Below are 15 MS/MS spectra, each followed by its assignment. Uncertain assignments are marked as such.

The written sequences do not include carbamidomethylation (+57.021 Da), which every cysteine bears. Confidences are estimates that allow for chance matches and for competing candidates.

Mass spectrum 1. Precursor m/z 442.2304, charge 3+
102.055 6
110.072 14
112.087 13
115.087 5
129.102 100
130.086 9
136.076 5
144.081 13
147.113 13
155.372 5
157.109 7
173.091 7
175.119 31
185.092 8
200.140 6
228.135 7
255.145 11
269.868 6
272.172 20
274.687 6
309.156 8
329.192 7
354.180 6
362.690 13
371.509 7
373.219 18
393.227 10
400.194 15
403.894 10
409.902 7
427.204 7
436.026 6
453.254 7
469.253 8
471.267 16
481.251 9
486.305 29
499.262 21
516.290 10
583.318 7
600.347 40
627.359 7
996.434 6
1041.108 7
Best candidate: RSSS[Phospho]VKNITPR [toss-up]; alternatively RSS[Phospho]SVKNITPR [long shot]; alternatively RS[Phospho]SSVKNITPR [long shot]
From protein: Sex comb on midleg-like protein 2 (SCML2, Q9UQR0) | Protein positions: 297-307
Annotation, taking the likeliest candidate:
- y5, 600.347
- y1, 175.119
- y4, 486.305
- b5-H3PO4, 499.262
- y2, 272.172
- y3, 373.219
- b4-H3PO4, 400.194
- Imm-R-NH3, 112.087
- y2-NH3, 255.145
- y1-H2O, 157.109
- b6-H3PO4, 627.359
- y5-NH3, 583.318

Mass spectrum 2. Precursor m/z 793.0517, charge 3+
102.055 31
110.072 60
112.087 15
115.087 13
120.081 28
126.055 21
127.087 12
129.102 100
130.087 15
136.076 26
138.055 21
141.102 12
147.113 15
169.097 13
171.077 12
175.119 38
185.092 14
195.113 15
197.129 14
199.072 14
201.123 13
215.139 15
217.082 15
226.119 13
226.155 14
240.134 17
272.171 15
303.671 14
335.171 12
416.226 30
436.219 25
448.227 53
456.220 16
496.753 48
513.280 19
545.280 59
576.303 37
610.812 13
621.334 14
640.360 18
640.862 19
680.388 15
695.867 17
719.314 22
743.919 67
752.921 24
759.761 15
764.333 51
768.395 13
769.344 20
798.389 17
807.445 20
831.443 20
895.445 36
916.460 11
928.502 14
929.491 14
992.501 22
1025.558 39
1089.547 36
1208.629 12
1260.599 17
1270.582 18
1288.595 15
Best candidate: unassigned

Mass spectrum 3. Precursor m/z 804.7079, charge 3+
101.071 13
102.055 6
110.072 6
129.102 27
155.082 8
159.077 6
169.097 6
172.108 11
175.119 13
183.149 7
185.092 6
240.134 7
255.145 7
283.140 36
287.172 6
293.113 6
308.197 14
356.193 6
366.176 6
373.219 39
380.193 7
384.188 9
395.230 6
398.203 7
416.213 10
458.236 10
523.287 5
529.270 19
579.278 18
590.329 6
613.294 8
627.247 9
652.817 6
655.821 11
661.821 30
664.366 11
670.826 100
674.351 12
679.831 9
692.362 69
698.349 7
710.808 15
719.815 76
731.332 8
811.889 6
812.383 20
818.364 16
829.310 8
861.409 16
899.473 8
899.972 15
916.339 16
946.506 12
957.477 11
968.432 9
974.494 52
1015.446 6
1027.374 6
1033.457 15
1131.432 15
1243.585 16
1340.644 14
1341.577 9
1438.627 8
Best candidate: TGKEYIPGQPPLSQSSDSS[Phospho]PTR [likely]; alternatively TGKEYIPGQPPLSQSSDS[Phospho]SPTR [long shot]
From protein: Bifunctional glutamate/proline--tRNA ligase (EPRS1, P07814) | Protein positions: 868-889
Annotation, taking the likeliest candidate:
- y13-H3PO4^2, 670.826
- y13^2, 719.815
- b6, 692.362
- b9, 974.494
- y3, 373.219
- int(PGQ), 283.140
- y5-H3PO4, 529.270
- b5, 579.278
- y8-H3PO4, 818.364
- y8, 916.339
- y12-H3PO4, 1243.585
- y13-H2O^2, 710.808
- y10-H3PO4, 1033.457
- y10, 1131.432
- int(PPL), 308.197
- y13-H3PO4, 1340.644
- y1, 175.119
- Imm-Q, 101.071
- a9, 946.506
- b6-H2O, 674.351
- a6, 664.366
- b9-NH3, 957.477
- b4, 416.213
- y5, 627.247
- y12, 1341.577
- y7-H3PO4, 731.332
- int(PG), 155.082
- y7, 829.310
- y13, 1438.627
- int(PGQP), 380.193
- b4-H2O, 398.203
- y9-NH3, 1027.374
- y3-NH3, 356.193
- int(PGQPPL), 590.329
- int(PPLS), 395.230
- y16-H3PO4^2, 811.889
- b2, 159.077
- b3, 287.172
- int(EY), 293.113
- Imm-E, 102.055
- int(PPLSQ), 523.287

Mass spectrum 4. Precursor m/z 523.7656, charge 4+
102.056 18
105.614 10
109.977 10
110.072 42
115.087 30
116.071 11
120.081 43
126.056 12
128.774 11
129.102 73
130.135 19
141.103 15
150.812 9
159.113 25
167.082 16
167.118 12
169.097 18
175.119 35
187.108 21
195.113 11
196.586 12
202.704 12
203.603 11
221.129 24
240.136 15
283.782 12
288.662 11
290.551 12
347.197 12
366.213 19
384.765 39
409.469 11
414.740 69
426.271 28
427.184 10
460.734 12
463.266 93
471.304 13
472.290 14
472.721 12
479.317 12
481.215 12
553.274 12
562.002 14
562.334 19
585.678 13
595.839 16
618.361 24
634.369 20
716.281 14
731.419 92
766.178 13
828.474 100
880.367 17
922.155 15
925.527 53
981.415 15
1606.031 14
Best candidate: unassigned

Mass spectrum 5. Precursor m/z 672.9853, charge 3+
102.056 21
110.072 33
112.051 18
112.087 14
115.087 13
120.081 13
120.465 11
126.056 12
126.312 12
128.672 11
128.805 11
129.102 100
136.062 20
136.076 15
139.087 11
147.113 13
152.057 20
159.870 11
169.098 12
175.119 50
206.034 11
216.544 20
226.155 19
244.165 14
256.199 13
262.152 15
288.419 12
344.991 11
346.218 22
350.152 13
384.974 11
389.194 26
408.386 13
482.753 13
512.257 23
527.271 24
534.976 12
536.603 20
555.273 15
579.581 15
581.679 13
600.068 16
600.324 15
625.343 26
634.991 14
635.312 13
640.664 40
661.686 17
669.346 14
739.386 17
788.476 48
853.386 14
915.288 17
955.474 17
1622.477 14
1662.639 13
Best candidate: no confident match

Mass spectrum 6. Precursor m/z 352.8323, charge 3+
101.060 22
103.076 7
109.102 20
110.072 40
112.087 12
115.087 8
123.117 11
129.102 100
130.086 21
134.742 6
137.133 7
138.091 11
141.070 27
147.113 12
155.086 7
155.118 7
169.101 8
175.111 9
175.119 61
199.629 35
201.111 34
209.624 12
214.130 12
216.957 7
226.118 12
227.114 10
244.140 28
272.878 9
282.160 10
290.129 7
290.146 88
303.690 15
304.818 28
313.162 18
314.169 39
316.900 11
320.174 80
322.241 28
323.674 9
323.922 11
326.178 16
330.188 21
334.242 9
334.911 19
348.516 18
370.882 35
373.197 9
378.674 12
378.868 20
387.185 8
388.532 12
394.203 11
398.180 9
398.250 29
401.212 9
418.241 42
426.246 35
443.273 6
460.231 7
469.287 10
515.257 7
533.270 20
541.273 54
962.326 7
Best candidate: SRS[Phospho]IDKDR [very likely]
Formula: C38H70N15O18P | Backbone bonds with an ion: 5 of 7 | From protein: Arginine/serine-rich protein PNISR (PNISR, Q8TF01) | Protein positions: 670-677
Annotation:
- y2, 290.146
- precursor-H3PO4^3, 320.174
- y1, 175.119
- b5-H3PO4, 541.273
- y3, 418.241
- b4-H3PO4, 426.246
- y3-NH3^2, 201.111
- b2, 244.140
- y4, 533.270
- b3-H3PO4, 313.162
- y3^2, 209.624
- Imm-R-NH3, 112.087
- b2-NH3, 227.114
- y3-NH3, 401.212
- y4-H2O, 515.257

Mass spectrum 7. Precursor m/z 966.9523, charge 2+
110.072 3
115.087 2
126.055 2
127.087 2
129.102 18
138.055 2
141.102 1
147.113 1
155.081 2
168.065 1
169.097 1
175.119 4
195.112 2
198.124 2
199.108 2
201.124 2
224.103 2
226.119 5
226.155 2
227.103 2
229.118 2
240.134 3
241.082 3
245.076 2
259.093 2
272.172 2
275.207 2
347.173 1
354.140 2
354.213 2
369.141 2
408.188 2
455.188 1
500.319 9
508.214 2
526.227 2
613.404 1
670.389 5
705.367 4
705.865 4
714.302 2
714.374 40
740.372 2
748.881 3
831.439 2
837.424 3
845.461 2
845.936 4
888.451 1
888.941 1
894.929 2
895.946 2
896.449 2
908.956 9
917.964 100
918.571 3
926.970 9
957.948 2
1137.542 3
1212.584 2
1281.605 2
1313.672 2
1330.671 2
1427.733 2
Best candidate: unknown

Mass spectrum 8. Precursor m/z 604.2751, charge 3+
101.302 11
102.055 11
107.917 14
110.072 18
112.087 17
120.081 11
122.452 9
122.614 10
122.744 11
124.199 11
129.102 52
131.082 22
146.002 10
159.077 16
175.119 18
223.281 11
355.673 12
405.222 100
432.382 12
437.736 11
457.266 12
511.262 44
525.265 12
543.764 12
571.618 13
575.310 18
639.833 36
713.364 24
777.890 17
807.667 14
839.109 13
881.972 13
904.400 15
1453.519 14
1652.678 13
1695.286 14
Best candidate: SAEFEKPDPT[Phospho]RNPSR [toss-up]; alternatively SAEFEKPDPTRNPS[Phospho]R [toss-up]
From protein: Zinc finger CCHC domain-containing protein 17 (ZCCHC17, Q9NP64) | Protein positions: 170-184
Annotation, taking the likeliest candidate:
- y7-H3PO4^2, 405.222
- y9-H3PO4^2, 511.262
- y11-H3PO4^2, 639.833
- y12-H3PO4^2, 713.364
- a2, 131.082
- y10-H3PO4^2, 575.310
- y1, 175.119
- y13-H3PO4^2, 777.890
- Imm-R-NH3, 112.087
- b2, 159.077
- b8, 904.400
- precursor-H3PO4^3, 571.618
- y13, 1652.678
- Imm-E, 102.055
- Imm-F, 120.081

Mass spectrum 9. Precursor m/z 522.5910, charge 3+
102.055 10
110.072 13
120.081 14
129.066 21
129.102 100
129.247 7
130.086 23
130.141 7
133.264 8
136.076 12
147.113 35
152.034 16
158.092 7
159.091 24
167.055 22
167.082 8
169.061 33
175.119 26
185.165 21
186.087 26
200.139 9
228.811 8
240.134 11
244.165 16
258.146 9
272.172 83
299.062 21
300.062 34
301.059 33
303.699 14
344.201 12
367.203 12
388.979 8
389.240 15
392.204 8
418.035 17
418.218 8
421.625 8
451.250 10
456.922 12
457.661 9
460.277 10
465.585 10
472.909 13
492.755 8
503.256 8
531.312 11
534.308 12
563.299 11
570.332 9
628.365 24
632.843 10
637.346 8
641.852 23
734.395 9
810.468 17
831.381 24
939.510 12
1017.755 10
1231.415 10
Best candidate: GQGSAKELS[Phospho]PAALEK [near certain]
Formula: C63H109N18O26P | Backbone bonds with an ion: 6 of 14 | From protein: Surfeit locus protein 6 (SURF6, O75683) | Protein positions: 130-144
Annotation:
- y1-H2O, 129.102
- y1, 147.113
- b2-NH3, 169.061
- b2, 186.087
- y6, 628.365
- y1-NH3, 130.086
- y13-H3PO4^2, 641.852
- y8-H3PO4, 810.468
- y3, 389.240
- y9-H3PO4, 939.510
- y10-H3PO4^2, 534.308
- y5, 531.312
- int(PAA), 240.134
- y4, 460.277
- Imm-E, 102.055
- y2-H2O, 258.146
- a2, 158.092

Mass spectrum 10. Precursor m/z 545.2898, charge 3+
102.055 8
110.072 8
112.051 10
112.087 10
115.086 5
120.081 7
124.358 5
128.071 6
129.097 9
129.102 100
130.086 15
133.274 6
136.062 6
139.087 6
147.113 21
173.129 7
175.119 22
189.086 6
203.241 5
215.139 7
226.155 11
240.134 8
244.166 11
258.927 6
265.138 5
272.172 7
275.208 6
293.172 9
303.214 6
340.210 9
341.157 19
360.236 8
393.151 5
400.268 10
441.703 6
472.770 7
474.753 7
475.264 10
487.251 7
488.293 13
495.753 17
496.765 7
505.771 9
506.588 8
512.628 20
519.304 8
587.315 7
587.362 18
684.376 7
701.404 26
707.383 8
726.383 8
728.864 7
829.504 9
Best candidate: LERT[Phospho]PQKNVQGKR [near certain]
Formula: C65H117N24O23P | Backbone bonds with an ion: 7 of 12 | From protein: Replication factor C subunit 1 (RFC1, P35251) | Protein positions: 503-515
Annotation:
- y6, 701.404
- y1, 175.119
- precursor-H3PO4^3, 512.628
- y5, 587.362
- y4, 488.293
- b8-H3PO4^2, 475.264
- Imm-R-NH3, 112.087
- y7, 829.504
- b6-H3PO4, 707.383
- Imm-E, 102.055
- y3, 360.236
- y6-NH3, 684.376
- a2, 215.139
- y2, 303.214

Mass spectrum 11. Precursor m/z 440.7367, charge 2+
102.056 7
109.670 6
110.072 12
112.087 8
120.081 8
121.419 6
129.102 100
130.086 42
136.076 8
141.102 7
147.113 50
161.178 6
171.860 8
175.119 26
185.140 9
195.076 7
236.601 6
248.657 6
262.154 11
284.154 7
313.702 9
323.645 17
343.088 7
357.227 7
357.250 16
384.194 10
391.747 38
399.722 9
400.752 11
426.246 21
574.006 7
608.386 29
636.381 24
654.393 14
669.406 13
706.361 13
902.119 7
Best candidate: RS[Phospho]VPTLK [toss-up]; alternatively RSVPT[Phospho]LK [long shot]; alternatively RSVT[Phospho]PLK [long shot]
Annotation, taking the likeliest candidate:
- y1-H2O, 129.102
- y1, 147.113
- y1-NH3, 130.086
- precursor-H3PO4^2, 391.747
- b6-H3PO4, 636.381
- y6-H2O, 706.361
- b5-H3PO4^2, 262.154
- y6-H3PO4^2, 313.702
- Imm-R-NH3, 112.087

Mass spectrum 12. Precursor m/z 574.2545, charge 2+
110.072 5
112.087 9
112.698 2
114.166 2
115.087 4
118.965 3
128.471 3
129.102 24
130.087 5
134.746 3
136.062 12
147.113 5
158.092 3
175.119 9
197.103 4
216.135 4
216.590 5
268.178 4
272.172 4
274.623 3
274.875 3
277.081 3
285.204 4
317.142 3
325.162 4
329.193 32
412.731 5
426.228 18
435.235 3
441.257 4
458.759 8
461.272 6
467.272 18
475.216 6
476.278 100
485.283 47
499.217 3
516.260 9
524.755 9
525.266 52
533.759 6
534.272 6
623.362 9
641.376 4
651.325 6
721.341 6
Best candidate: KRS[Phospho]SLS[Phospho]PGR [toss-up]; alternatively KRSS[Phospho]LS[Phospho]PGR [toss-up]
From protein: Probable ATP-dependent RNA helicase DDX23 (DDX23, Q9BUQ8) | Protein positions: 104-112
Annotation, taking the likeliest candidate:
- precursor-H3PO4^2, 525.266
- y3, 329.193
- y1, 175.119
- Imm-R-NH3, 112.087
- b6-H3PO4, 721.341
- b2-NH3, 268.178
- b4-H3PO4, 441.257
- b2, 285.204
- y1-NH3, 158.092

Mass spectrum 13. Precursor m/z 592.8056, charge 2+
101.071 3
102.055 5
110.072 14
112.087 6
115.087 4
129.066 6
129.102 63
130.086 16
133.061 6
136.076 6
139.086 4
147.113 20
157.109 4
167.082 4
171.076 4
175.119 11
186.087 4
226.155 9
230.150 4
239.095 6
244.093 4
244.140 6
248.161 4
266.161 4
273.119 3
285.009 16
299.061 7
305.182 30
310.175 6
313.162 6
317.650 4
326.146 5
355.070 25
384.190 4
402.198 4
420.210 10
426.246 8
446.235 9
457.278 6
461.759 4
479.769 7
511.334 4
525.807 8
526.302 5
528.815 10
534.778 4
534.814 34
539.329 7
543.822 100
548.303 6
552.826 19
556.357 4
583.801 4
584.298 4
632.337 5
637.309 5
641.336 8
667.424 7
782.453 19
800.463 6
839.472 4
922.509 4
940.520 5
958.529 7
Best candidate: RSS[Phospho]IIKDGTK [very likely]; alternatively RS[Phospho]SIIKDGTK [long shot]
Formula: C46H86N15O19P | Backbone bonds with an ion: 6 of 9 | From protein: Inactive phospholipase C-like protein 2 (PLCL2, Q9UPR0) | Protein positions: 104-113
Annotation, taking the likeliest candidate:
- precursor-H3PO4^2, 543.822
- y1-H2O, 129.102
- y3, 305.182
- y1, 147.113
- b7-H3PO4, 782.453
- y1-NH3, 130.086
- y4, 420.210
- b4-H3PO4, 426.246
- b6-H3PO4, 667.424
- b5-H3PO4, 539.329
- Imm-R-NH3, 112.087
- b2, 244.140
- y5, 548.303
- b3-H3PO4, 313.162
- b9-H3PO4, 940.520
- b5, 637.309
- precursor-NH3^2, 584.298
- precursor-H2O^2, 583.801
- y2, 248.161
- b8-H3PO4, 839.472
- y2-H2O, 230.150
- y4-H2O, 402.198

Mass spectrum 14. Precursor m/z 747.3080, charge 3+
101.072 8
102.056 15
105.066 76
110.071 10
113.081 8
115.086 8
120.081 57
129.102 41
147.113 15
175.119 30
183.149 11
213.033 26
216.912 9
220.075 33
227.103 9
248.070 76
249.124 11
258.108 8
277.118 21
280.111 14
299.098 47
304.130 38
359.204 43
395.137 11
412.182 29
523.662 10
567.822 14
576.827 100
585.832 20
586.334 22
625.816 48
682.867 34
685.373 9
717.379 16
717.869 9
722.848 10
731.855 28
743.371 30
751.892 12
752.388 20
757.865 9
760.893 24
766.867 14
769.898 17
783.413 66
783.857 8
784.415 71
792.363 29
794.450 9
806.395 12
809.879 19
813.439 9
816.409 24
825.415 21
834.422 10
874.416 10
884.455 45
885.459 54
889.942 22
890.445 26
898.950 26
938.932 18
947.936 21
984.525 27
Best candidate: SCFESS[Phospho]PDPELKSRT[Phospho]PSR [likely]; alternatively SCFESS[Phospho]PDPELKS[Phospho]RTPSR [long shot]; alternatively SCFES[Phospho]SPDPELKSRT[Phospho]PSR [long shot]
From protein: Serine/arginine repetitive matrix protein 2 (SRRM2, Q9UQ35) | Protein positions: 871-888
Annotation, taking the likeliest candidate:
- y10-H3PO4^2, 576.827
- b2, 248.070
- Imm-F, 120.081
- y10^2, 625.816
- y3, 359.204
- y12-H3PO4^2, 682.867
- a2, 220.075
- y1, 175.119
- y12^2, 731.855
- y16-H3PO4^2, 947.936
- y14-H3PO4^2, 809.879
- Imm-E, 102.056
- b3, 395.137
- y12-H2O^2, 722.848
- y6-H3PO4, 685.373

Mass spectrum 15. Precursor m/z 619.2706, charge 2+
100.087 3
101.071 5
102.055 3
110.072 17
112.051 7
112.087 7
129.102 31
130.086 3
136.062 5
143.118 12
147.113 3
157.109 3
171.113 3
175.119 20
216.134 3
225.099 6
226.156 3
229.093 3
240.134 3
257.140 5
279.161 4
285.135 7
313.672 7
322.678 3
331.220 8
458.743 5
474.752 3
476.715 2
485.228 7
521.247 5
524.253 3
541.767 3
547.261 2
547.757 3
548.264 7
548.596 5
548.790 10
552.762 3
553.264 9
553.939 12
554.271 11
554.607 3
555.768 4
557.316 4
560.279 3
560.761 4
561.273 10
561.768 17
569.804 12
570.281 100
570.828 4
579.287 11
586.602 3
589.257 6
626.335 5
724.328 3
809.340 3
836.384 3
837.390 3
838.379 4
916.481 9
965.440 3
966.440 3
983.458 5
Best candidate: GLNNDS[Phospho]PERR [near certain]
Formula: C45H77N18O21P | Backbone bonds with an ion: 4 of 9 | From protein: SLIT-ROBO Rho GTPase-activating protein 1 (SRGAP1, Q7Z6B7) | Protein positions: 901-910
Annotation:
- precursor-H3PO4^2, 570.281
- y1, 175.119
- a2, 143.118
- y2, 331.220
- y5-H3PO4^2, 313.672
- y8-H3PO4^2, 485.228
- Imm-R-NH3, 112.087
- y5-H3PO4, 626.335
- y4, 557.316
- y1-H2O, 157.109
- b2, 171.113
- y9-H3PO4^2, 541.767
- b9-H3PO4 13C, 966.440
- b9-H3PO4, 965.440
- Imm-E, 102.055
- b8-H3PO4, 809.340

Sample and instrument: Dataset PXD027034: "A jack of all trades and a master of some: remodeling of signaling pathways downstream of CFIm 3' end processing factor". Species of origin: Homo sapiens. The peptides were measured on Q Exactive HF.